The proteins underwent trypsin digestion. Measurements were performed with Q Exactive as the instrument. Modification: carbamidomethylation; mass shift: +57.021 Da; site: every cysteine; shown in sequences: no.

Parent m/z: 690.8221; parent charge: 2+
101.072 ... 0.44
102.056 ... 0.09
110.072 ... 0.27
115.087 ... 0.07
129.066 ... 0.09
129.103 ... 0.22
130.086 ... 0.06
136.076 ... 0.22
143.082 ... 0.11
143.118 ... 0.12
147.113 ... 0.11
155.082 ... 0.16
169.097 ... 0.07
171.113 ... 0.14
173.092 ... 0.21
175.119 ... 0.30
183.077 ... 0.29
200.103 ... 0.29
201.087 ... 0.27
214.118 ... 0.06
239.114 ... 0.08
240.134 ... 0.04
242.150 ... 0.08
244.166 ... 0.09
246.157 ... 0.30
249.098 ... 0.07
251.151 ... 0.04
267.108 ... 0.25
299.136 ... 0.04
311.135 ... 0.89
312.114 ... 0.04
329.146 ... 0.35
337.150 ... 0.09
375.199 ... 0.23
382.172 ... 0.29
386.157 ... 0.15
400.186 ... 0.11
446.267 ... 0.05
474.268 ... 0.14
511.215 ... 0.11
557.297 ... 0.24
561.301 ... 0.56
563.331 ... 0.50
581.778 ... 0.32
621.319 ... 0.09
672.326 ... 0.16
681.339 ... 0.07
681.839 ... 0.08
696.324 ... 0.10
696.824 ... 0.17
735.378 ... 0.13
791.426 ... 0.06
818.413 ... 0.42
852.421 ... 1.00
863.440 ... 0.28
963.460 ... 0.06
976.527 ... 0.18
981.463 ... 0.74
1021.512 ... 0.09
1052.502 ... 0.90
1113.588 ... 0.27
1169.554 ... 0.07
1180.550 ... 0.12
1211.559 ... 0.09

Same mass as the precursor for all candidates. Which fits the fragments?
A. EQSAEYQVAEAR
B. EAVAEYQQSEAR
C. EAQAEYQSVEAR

Option C.

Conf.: confident, 99%
Peaks accounted for: [(175.119, "y1"), (246.157, "y2"), (375.199, "y3"), (474.268, "y4"), (561.301, "y5"), (852.421, "y7"), (981.463, "y8"), (1052.502, "y9"), (1180.550, "y10"), (201.087, "b2"), (329.146, "b3"), (400.186, "b4"), (672.326, "y6-NH3"), (963.460, "y8-H2O"), (581.778, "y10-H2O++"), (183.077, "b2-H2O"), (311.135, "b3-H2O"), (382.172, "b4-H2O"), (511.215, "b5-H2O"), (102.056, "a1"), (173.092, "a2"), (200.103, "int(AQ)"), (101.072, "imm(Q)"), (136.076, "imm(Y)")]